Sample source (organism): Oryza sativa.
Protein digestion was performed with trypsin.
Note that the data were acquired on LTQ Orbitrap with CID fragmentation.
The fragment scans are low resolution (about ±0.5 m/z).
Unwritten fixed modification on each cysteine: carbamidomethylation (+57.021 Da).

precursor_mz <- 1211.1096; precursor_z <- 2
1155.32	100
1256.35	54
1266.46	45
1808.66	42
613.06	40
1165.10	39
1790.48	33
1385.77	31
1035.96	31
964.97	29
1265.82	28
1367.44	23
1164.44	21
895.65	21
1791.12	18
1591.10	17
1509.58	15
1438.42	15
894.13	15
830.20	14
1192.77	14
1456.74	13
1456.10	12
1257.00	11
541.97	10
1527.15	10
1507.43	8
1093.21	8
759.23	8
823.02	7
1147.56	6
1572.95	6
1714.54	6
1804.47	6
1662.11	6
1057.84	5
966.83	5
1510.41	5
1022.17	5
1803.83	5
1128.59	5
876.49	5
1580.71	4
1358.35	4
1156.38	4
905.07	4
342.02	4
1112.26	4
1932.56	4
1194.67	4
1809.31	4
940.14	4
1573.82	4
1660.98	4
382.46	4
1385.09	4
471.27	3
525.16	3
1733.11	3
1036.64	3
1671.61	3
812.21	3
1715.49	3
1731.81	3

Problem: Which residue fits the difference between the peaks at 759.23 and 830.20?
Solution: The spacing comes out at 70.97. That corresponds to alanine (A), residue mass 71.04.

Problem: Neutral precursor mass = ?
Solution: 2420.205 Da, obtained as 2 × (m/z − 1.00728).

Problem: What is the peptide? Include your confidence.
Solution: [Acetyl]-AEVEAAPIAAAETPEVAAAEGAAAAK
Probability correct: 99%

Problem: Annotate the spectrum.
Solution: b5+ 541.97 | b6+ 613.06 | y9+ 759.23 | y10-H2O+ 812.21 | b8+ 823.02 | y10+ 830.20 | b9+ 894.13 | y20-H2O++ 895.65 | y20++ 905.07 | y22-H2O++ 966.83 | y13+ 1155.32 | y13+ 13C 1156.38 | b12+ 1165.10 | y14+ 1256.35 | b13+ 1266.46 | y15-H2O+ 1367.44 | y15+ 1385.77 | y16-H2O+ 1438.42 | y16+ 1456.74 | y17-H2O+ 1509.58 | y18-H2O+ 1580.71 | b19+ 1804.47 | y20+ 1808.66

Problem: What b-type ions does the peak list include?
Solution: b5, b6, b8, b9, b12, b13 and b19.

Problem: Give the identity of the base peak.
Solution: You are looking at y13+ at m/z 1155.32, which corresponds to the last 13 residues (PEVAAAEGAAAAK), charge 1+.